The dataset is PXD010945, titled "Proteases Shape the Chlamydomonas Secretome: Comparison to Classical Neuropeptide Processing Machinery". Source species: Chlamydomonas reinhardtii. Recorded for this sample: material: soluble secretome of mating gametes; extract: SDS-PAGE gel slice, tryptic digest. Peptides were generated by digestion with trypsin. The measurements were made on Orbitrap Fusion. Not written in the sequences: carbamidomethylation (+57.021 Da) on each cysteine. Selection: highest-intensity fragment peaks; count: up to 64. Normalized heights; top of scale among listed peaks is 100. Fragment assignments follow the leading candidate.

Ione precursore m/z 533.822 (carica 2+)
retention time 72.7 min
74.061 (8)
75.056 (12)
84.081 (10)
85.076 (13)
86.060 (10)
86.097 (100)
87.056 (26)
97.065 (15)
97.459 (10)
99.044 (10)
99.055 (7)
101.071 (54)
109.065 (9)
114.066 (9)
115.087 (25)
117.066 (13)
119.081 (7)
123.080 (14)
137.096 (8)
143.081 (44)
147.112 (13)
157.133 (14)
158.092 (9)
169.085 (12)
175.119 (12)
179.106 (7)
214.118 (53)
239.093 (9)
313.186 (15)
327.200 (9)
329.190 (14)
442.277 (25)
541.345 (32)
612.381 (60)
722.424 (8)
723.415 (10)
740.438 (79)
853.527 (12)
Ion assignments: y1 +R = 175.119; y3 +GP = 329.190; y4 +I = 442.277; y5 +V = 541.345; y6 +A = 612.381; y7 +Q = 740.438; y8 +L = 853.527; b2 +AA = 143.081; b3 +A = 214.118; b4 +L = 327.200; y1-NH3 = 158.092; y7-NH3 = 723.415; a2 = 115.087; internal-ALQ = 313.186; immonium L/I = 86.097; immonium Q = 101.071
Candidate: AAALQAVIGPR (99%)
Calculated mass: 1065.6295 Da
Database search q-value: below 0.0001
From protein: AB hydrolase-1 domain-containing protein (CHLRE_06g283034v5, A0A2K3DPS6)
Location: 269-279